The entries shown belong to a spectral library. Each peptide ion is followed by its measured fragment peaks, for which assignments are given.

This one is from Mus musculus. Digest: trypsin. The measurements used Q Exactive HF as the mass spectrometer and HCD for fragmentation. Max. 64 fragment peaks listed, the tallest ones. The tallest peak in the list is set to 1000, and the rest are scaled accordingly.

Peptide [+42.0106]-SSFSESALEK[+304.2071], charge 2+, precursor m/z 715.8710
120.081[1000] (immonium F)
159.076[40] (int. SA)
171.077[20]
179.170[13]
181.061[70]
189.087[30] (a2)
189.102[27]
199.071[228] (b2-H2O)
207.113[164] (int. SF-CO)
217.082[113] (b2)
217.097[66] (int. SF-H2O)
230.170[102]
232.177[28]
233.180[45]
235.108[101] (int. SF)
243.134[13] (int. LE)
258.124[18]
268.093[43]
270.108[17]
272.160[14] (int. SAL)
286.103[140] (int. SES-H2O)
286.117[24]
300.134[119]
304.115[37] (int. SES)
304.129[228] (int. SFS-H2O)
305.214[107] (whole tag)
318.145[122]
322.139[47] (int. SFS)
323.225[15]
328.129[71]
336.155[111] (a3)
339.130[30]
346.140[338] (b3-H2O)
355.140[17]
357.140[34]
364.150[226] (b3)
387.166[13]
388.288[70]
397.150[127]
405.177[25]
415.161[138]
423.187[27] (a4)
433.172[258] (b4-H2O)
434.293[12] (y1-NH3)
450.317[12]
451.182[145] (b4)
451.320[705] (y1)
502.193[15]
520.204[14]
526.194[19]
544.203[39]
562.214[74] (b5-H2O)
562.352[147] (y2-H2O)
573.230[19]
580.362[488] (y2)
613.226[19]
631.236[55]
649.247[63] (b6-H2O)
657.425[20]
693.447[298] (y3)
720.283[19] (b7-H2O)
764.484[88] (y4)
833.506[16] (y5-H2O)
851.515[66] (y5)
Confidence in the match: 0.99

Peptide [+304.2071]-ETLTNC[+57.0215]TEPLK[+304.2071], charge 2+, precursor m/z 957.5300
136.062[123]
136.076[56]
138.055[136]
152.057[113]
167.082[108]
175.119[105]
181.097[47]
195.077[74]
199.071[50]
208.108[48]
230.170[369]
232.177[71]
233.180[121]
241.082[63]
248.194[77]
254.114[46]
264.135[48]
305.214[493] (whole tag)
312.049[60]
322.241[49]
323.225[180]
348.257[58]
374.236[51]
376.287[57]
388.288[291]
390.304[145]
404.283[121]
406.262[84] (a1)
418.298[444]
434.257[314] (b1)
451.320[1000] (y1)
457.211[57]
507.310[52] (a2)
517.294[50] (b2-H2O)
517.367[166]
522.357[82]
535.305[220] (b2)
548.373[317]
560.337[50]
564.403[46] (y2)
574.389[150]
593.394[75]
620.394[60] (a3)
630.379[69] (b3-H2O)
645.426[458]
647.441[49]
648.389[170] (b3)
661.457[605] (y3)
664.431[57]
720.501[47]
724.467[58]
728.463[46]
742.478[452]
746.473[83]
749.437[88] (b4)
772.489[46] (y4-H2O)
790.499[47] (y4)
863.479[112] (b5)
868.449[48]
880.519[112]
918.555[74]
1124.552[50] (b7)
1235.586[64] (b8-H2O)
1253.601[106] (b8)
Confidence in the match: 0.99